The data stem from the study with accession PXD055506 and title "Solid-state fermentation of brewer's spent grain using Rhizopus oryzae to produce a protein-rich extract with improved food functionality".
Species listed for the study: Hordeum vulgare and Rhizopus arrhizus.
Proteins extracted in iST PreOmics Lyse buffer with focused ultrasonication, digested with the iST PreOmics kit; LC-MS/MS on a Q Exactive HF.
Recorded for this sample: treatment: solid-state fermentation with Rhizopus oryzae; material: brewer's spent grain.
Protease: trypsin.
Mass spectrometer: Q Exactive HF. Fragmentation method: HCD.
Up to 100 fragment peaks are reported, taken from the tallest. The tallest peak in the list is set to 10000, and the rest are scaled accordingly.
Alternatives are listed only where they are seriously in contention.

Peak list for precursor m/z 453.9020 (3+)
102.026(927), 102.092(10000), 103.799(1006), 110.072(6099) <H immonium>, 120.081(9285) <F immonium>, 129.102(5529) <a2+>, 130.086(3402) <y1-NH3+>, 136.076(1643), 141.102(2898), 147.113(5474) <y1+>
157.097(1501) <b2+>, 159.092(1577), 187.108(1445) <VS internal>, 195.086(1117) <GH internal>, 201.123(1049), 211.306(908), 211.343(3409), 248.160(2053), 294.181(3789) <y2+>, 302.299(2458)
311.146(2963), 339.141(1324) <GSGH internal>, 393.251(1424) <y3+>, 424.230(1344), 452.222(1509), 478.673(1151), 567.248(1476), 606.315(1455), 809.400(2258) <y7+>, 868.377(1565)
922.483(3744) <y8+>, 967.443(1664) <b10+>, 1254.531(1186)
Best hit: VGSGHLDVSDVFK (almost certain, 99%)
Mods: none
Calculated mass: 1358.6830 Da
Cleavages seen: 6 of 12
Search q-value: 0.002
Residues whose order the peaks leave open: V1-G2, S3-H5, D7-D10